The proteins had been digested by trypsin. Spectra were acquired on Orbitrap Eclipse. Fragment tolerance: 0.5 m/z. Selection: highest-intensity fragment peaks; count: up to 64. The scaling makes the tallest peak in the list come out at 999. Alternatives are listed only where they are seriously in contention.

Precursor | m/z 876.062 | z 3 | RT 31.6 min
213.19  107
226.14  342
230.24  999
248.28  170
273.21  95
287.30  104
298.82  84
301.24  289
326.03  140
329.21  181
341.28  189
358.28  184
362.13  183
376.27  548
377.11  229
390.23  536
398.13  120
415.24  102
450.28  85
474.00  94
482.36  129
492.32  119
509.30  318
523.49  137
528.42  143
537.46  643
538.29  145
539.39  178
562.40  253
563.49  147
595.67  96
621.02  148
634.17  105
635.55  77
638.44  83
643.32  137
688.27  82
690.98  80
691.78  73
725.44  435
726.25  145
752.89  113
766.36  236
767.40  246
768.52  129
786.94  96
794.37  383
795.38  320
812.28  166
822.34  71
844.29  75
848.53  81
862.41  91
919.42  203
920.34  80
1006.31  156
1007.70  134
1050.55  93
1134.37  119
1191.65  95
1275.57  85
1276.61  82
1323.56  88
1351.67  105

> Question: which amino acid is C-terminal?
K, that is, lysine.

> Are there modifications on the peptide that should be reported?
Yes, the peptide has a TMT 6/10/11-plex tag on the N-terminus, carbamidomethylation on C1, carbamidomethylation on C4, carbamidomethylation on C9 and a TMT 6/10/11-plex tag on K18.

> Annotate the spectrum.
358.28  y1-H2O
362.13  a1
376.27  y1
390.23  b1
509.30  a2
537.46  b2
538.29  b2 iso1
562.40  y3
638.44  y9^2
725.44  y4
726.25  y4 iso1
766.36  a4
794.37  b4
862.41  y5
919.42  y6
920.34  y6 iso1
1006.31  b6
1050.55  y7
1134.37  b7
1191.65  b8
1275.57  y9
1276.61  y9 iso1
1351.67  b9

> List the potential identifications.
#1 [TMT6plex]-C[Carbamidomethyl]FPC[Carbamidomethyl]PDQGC[Carbamidomethyl]PQMGHYADK[TMT6plex] (very strong)

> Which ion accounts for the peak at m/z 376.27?
Peak at m/z 376.27, assigned y1: the last residue (K), charge 1+.

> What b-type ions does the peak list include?
b1, b2, b4, b6, b7, b8 and b9.

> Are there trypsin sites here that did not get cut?
Missed sites: 0.